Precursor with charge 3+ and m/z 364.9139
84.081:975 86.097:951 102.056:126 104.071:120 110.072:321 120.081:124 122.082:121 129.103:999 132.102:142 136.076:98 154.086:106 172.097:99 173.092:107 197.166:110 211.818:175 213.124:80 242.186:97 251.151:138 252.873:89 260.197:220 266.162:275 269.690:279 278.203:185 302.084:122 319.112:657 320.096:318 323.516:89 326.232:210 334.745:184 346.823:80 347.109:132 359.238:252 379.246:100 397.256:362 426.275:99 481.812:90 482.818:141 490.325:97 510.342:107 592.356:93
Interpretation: KLKNVIHKI
Posterior probability: 99%
Modifications: none | Error: +1.8 ppm | Explained intensity: 42% | Cleavages seen: 6 of 8 | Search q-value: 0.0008 | Taxon: Homo sapiens | Order taken from the database: K3-V5
Matched peaks: K-NH3 immonium = 84.081 | L/I immonium = 86.097 | y3 = 397.256 | H immonium = 110.072 | prec-NH3³⁺ = 359.238 | y2 = 260.197 | y1 = 132.102 | y8²⁺ = 482.818 | y4 = 510.342 | y3-H2O = 379.246 | y7²⁺ = 426.275 | b2 = 242.186

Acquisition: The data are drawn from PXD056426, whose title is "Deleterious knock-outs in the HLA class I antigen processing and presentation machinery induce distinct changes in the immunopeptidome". Biological source: Homo sapiens. Recorded for this sample: strain: HAP1; material: cultured cells; extract: HLA class I immunopeptides (W6/32 immunoprecipitation). Take into account that no protease digestion was applied to these peptides. Fragment spectra were generated by HCD and measured on Q Exactive HF.